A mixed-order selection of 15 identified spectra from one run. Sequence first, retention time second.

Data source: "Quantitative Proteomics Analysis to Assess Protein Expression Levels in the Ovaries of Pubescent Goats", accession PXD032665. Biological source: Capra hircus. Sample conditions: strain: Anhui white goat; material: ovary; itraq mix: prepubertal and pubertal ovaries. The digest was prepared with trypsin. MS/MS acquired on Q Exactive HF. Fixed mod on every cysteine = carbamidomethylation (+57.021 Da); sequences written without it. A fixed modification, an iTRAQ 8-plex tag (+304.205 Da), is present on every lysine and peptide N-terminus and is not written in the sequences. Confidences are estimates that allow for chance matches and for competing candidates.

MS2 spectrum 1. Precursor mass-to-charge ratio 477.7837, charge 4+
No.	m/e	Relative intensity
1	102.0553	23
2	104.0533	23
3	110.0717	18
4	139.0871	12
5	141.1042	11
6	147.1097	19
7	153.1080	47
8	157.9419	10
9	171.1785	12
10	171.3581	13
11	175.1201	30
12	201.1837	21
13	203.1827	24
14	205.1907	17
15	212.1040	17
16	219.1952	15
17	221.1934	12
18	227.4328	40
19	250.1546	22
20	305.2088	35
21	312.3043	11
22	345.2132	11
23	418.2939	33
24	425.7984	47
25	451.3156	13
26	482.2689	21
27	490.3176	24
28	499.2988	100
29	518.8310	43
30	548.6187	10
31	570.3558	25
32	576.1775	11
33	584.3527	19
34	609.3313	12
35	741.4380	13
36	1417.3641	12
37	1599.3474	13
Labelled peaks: y1 175.1201, y4 499.2988, y4²⁺ 250.1546, y6 741.4380, b1 418.2939, b2²⁺ 425.7984, b3²⁺ 490.3176, b4²⁺ 518.8310, b5²⁺ 584.3527, y4-NH3 482.2689, int. PN 212.1040, Imm-E 102.0553, Imm-M 104.0533
Candidate: IKEGMEIPNLR (99%)
Elution time: 41.1 minutes

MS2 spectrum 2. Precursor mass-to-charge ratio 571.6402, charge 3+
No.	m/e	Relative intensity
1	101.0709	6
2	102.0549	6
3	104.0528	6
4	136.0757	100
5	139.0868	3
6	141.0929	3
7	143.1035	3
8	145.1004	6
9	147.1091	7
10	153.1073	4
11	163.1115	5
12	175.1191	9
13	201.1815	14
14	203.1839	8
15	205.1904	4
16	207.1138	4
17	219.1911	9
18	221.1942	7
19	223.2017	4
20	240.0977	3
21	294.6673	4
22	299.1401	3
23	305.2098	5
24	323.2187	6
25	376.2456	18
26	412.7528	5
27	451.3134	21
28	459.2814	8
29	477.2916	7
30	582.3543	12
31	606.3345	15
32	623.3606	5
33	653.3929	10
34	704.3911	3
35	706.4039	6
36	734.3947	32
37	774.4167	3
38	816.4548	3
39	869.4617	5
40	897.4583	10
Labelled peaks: y1 451.3134, y2 582.3543, y3 653.3929, y4 816.4548, b1 376.2456, b2 477.2916, b3 606.3345, b4 734.3947, b5 897.4583, b2-H2O 459.2814, a5 869.4617, Imm-Q 101.0709, Imm-E 102.0549, Imm-M 104.0528, Imm-Y 136.0757, whole tag 305.2098
Candidate: ATEQYYAMK (99%)
Elution time: 32.8 minutes

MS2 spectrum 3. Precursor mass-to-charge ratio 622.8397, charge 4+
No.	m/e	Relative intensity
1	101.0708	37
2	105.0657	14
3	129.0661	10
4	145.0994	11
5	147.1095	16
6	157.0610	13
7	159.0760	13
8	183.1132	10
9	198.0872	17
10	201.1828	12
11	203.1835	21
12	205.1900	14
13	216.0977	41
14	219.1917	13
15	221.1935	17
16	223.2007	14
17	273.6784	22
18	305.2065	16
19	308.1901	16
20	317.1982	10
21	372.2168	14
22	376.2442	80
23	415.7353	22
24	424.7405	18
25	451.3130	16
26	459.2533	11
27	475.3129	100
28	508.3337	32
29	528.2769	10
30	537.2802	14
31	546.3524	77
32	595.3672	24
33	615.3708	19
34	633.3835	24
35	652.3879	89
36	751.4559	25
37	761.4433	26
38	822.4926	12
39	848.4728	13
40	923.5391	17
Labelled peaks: y1 451.3130, y2 508.3337, y3 595.3672, y4 652.3879, y5 751.4559, y6 822.4926, y7 923.5391, b1 376.2442, b2 475.3129, b3 546.3524, b4 633.3835, b5 761.4433, b6 848.4728, b4-H2O 615.3708, int. AS 159.0760, int. SQ-H2O 198.0872, int. SQ 216.0977, Imm-Q 101.0708
Candidate: AVASQSSSSAASQVTAVGSGK (99%)
Elution time: 32.2 minutes

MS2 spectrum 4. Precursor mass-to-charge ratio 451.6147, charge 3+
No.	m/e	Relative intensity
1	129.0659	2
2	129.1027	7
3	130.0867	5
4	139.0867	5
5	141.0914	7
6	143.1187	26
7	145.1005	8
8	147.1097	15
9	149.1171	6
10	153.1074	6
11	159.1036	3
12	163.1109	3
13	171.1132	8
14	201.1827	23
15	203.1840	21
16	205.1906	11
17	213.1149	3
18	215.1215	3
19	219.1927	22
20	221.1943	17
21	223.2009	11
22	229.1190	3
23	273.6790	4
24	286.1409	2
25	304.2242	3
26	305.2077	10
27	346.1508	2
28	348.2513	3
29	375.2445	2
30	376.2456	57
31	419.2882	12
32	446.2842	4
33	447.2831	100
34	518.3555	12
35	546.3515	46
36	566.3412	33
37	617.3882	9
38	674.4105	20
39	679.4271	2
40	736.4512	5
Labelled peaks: y2 566.3412, y3 679.4271, y4 736.4512, b1 376.2456, b2 447.2831, b3 546.3515, b4 617.3882, b5 674.4105, a1 348.2513, a2 419.2882, a3 518.3555, int. AG 129.0659, int. AV-CO 143.1187, int. AV 171.1132, int. LD 229.1190
Candidate: AAVAGLDK (99%)
Elution time: 32.0 minutes

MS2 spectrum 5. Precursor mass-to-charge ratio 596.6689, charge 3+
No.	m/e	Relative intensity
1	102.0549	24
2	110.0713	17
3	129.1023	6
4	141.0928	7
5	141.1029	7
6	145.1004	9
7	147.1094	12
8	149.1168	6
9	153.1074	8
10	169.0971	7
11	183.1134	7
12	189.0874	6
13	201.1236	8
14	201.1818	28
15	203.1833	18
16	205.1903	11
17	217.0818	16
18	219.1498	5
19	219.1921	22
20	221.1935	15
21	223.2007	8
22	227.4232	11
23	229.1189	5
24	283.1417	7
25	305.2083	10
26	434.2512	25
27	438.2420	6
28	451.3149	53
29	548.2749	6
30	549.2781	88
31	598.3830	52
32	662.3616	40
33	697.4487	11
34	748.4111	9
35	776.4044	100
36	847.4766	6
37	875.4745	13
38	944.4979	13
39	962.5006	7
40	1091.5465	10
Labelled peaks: y1 451.3149, y2 598.3830, y3 697.4487, b1 434.2512, b2 549.2781, b3 662.3616, b4 776.4044, b5 875.4745, b6 962.5006, b7 1091.5465, b6-H2O 944.4979, a4 748.4111, a5 847.4766, int. SE-CO 189.0874, int. DL-CO 201.1236, int. SE 217.0818, int. DL 229.1189, Imm-E 102.0549, whole tag 305.2083
Candidate: EDLNVSEVFK (99%)
Elution time: 44.7 minutes

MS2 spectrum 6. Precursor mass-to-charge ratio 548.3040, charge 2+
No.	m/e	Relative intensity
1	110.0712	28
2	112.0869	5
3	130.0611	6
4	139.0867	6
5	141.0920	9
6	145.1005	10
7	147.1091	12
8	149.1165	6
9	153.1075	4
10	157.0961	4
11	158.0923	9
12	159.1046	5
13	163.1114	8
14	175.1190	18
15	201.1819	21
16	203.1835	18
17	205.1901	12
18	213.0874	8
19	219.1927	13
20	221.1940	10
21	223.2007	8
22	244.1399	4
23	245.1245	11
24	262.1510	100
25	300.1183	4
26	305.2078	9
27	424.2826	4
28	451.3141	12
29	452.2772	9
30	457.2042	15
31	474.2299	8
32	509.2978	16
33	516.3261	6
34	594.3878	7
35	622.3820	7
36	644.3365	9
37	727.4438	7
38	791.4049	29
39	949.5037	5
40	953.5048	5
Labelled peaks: y1 175.1190, y2 262.1510, y4 474.2299, y6 644.3365, b1 452.2772, b2 509.2978, b3 622.3820, y1-NH3 158.0923, y2-H2O 244.1399, y2-NH3 245.1245, y4-NH3 457.2042, a1 424.2826, a3 594.3878, int. PD 213.0874, int. PDS 300.1183, Imm-R-NH3 112.0869
Candidate: FGLPDSR (99%)
Elution time: 36.0 minutes

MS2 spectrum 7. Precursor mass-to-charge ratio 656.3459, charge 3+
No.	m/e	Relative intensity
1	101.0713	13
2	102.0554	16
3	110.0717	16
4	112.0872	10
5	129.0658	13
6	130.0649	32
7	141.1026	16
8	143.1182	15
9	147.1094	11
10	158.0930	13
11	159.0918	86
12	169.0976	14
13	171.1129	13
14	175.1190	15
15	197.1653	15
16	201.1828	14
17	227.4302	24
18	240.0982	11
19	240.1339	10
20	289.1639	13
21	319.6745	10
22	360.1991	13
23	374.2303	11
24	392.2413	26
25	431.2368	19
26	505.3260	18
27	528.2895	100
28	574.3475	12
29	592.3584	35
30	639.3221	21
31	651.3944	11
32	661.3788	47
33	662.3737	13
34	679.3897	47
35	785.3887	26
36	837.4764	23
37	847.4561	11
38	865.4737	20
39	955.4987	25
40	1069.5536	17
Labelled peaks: y1 175.1190, y3 289.1639, y4 360.1991, y5 431.2368, y6 528.2895, y8 785.3887, y10 955.4987, b1 392.2413, b2 505.3260, b3 592.3584, b4 679.3897, b5 865.4737, b7 1069.5536, y1-NH3 158.0930, y7-NH3 639.3221, b3-H2O 574.3475, b4-H2O 661.3788, b5-H2O 847.4561, a4 651.3944, a5 837.4764, int. AG 129.0658, int. PA-CO 141.1026, int. GL-CO 143.1182, int. PA 169.0976, int. GL 171.1129, int. PAA 240.1339, Imm-Q 101.0713, Imm-E 102.0554, Imm-R-NH3 112.0872, Imm-W 159.0918
Candidate: SLSSWFGLEQPAAGGR (99%)
Elution time: 52.5 minutes

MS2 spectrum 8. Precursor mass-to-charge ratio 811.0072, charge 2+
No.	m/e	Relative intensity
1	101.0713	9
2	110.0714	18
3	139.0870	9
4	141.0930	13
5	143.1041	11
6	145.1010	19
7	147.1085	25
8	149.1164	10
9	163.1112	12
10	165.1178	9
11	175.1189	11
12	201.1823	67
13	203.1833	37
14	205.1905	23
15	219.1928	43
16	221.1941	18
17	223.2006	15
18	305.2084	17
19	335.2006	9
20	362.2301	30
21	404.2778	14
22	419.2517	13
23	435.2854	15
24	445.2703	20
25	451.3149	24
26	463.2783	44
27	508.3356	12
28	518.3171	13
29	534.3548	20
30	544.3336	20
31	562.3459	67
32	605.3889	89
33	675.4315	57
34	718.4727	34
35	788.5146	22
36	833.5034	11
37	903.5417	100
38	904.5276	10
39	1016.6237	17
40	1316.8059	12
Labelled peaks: y1 451.3149, y2 508.3356, y3 605.3889, y4 718.4727, y5 833.5034, b1 362.2301, b2 463.2783, b3 562.3459, b4 675.4315, b5 788.5146, b6 903.5417, b7 1016.6237, b2-H2O 445.2703, b3-H2O 544.3336, a2 435.2854, a3 534.3548, whole tag 305.2084
Candidate: GTVLLDLPGK (99%)
Elution time: 46.7 minutes

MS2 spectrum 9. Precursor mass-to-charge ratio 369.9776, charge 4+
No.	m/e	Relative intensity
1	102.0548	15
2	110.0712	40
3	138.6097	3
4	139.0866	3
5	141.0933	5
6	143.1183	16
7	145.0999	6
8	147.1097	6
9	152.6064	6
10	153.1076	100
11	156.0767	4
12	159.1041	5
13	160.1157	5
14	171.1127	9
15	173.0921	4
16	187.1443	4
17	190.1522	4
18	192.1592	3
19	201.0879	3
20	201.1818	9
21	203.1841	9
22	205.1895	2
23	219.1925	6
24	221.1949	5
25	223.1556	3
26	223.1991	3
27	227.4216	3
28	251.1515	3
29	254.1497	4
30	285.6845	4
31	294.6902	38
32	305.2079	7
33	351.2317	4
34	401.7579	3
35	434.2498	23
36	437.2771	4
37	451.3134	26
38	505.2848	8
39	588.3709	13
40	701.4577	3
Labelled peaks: y1 451.3134, y2 588.3709, y2²⁺ 294.6902, y3 701.4577, y3²⁺ 351.2317, y4²⁺ 401.7579, y5²⁺ 437.2771, b1 434.2498, b2 505.2848, Imm-E 102.0548, Imm-H 110.0712, whole tag 305.2079
Candidate: EAVATLHK (99%)
Elution time: 28.8 minutes

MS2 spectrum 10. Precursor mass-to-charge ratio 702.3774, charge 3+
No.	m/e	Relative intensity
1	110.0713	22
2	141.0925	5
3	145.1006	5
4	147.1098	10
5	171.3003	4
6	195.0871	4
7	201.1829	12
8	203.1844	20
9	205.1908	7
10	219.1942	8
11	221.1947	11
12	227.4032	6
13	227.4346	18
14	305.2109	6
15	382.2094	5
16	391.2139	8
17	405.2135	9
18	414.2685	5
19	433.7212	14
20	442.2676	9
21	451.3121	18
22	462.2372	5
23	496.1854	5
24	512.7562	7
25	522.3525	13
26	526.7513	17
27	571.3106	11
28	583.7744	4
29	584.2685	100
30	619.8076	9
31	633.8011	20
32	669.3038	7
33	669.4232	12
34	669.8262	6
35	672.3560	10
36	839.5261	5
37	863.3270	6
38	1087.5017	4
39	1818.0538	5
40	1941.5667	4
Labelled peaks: y1 451.3121, y2 522.3525, y3 669.4232, y5 839.5261, b1 442.2676, b2 571.3106, b3 672.3560, b4²⁺ 405.2135, b5²⁺ 433.7212, b6²⁺ 462.2372, b7²⁺ 526.7513, b8²⁺ 584.2685, b9²⁺ 633.8011, a1 414.2685, int. HG 195.0871, Imm-H 110.0713, whole tag 305.2109
Candidate: HETHGGEDVAVFAK (99%)
Elution time: 29.2 minutes

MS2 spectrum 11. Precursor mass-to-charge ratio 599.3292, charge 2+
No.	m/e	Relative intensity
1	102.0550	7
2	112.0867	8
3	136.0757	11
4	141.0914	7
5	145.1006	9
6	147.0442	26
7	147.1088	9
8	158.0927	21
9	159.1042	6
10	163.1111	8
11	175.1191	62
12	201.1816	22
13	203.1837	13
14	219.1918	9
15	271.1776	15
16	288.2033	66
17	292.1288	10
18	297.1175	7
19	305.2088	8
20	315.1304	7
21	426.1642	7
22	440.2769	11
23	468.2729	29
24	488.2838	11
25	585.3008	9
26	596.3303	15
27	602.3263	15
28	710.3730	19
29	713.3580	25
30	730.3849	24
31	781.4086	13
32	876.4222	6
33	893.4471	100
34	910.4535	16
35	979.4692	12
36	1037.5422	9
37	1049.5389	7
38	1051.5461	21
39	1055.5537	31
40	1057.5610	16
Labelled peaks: y1 175.1191, y2 288.2033, y4 488.2838, y5 602.3263, y6 730.3849, b1 468.2729, b2 596.3303, b3 710.3730, b4 781.4086, b5 910.4535, y1-NH3 158.0927, y2-NH3 271.1776, y5-NH3 585.3008, y6-NH3 713.3580, b5-NH3 893.4471, a1 440.2769, int. NAE-H2O 297.1175, int. NAE 315.1304, Imm-E 102.0550, Imm-R-NH3 112.0867, Imm-Y 136.0757
Candidate: YQNAELR (99%)
Elution time: 25.7 minutes

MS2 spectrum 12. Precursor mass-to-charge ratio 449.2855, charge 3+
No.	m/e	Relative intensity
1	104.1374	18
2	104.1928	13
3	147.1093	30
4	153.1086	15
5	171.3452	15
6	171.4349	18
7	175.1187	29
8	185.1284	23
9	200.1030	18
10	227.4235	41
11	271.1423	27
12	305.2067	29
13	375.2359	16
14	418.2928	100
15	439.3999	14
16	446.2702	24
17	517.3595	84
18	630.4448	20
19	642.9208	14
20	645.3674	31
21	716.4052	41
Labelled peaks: y1 175.1187, y3 375.2359, y4 446.2702, y6 645.3674, y7 716.4052, b1 418.2928, b2 517.3595, b3 630.4448, int. LA 185.1284, int. AQ 200.1030
Candidate: IVLAAQAISR (99%)
Elution time: 50.1 minutes

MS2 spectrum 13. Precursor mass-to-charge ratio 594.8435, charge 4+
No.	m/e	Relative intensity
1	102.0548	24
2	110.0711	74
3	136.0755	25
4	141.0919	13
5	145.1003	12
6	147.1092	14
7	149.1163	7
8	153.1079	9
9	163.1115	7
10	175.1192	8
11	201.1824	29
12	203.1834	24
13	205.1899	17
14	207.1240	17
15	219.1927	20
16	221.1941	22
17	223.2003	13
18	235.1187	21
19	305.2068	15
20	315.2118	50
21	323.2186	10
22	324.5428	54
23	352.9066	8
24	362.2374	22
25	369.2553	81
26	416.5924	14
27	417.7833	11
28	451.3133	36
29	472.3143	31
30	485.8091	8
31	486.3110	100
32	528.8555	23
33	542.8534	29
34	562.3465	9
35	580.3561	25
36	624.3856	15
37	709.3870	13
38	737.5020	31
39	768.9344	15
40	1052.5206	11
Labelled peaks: y1 451.3133, y2 580.3561, y3 709.3870, b1 737.5020, b1²⁺ 369.2553, b2²⁺ 417.7833, b3²⁺ 486.3110, b3³⁺ 324.5428, b4²⁺ 542.8534, b4³⁺ 362.2374, b5²⁺ 624.3856, b5³⁺ 416.5924, y2-H2O 562.3465, b8-H2O²⁺ 768.9344, int. PH-CO 207.1240, int. PH 235.1187, Imm-E 102.0548, Imm-H 110.0711, Imm-Y 136.0755, whole tag 305.2068
Candidate: KPHIYYGSLEEK (99%)
Elution time: 33.6 minutes

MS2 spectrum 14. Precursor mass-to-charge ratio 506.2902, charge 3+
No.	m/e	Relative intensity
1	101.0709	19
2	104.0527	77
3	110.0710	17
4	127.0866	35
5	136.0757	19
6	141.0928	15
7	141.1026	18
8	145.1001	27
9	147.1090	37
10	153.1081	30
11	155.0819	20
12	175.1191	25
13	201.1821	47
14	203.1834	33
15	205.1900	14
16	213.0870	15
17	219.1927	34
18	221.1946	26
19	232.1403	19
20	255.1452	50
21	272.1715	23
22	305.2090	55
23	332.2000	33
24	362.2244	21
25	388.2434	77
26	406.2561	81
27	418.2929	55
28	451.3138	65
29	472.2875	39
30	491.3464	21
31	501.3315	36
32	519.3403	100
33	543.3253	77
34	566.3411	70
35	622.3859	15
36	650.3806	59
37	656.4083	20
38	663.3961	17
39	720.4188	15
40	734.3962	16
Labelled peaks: y1 175.1191, y2 272.1715, y4 472.2875, y5 543.3253, y6 656.4083, b1 418.2929, y2-NH3 255.1452, Imm-Q 101.0709
Candidate: LSNNQLASLPR (90%)
Elution time: 40.4 minutes

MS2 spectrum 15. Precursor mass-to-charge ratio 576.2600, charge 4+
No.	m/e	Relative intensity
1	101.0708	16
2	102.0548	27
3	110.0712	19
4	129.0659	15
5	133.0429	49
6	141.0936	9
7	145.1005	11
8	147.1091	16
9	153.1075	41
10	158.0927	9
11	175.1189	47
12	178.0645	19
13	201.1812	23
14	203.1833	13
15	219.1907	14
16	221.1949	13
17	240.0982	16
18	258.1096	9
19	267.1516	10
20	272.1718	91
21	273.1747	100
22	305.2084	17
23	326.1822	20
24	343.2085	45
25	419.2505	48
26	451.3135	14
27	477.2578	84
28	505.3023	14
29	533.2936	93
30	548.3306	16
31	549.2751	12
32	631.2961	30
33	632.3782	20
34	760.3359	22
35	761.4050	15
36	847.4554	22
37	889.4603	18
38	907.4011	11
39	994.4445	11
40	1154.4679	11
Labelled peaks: y1 175.1189, y3 343.2085, y5 631.2961, y6 760.3359, y7 907.4011, y8 994.4445, y9 1154.4679, b1 419.2505, b2 533.2936, b3 632.3782, b4 761.4050, b5 889.4603, y1-NH3 158.0927, y3-NH3 326.1822, a2 505.3023, Imm-Q 101.0708, Imm-E 102.0548, Imm-C(cam) 133.0429, whole tag 305.2084
Candidate: NNVEQVCCSFECQPAR (99%)
Elution time: 34.7 minutes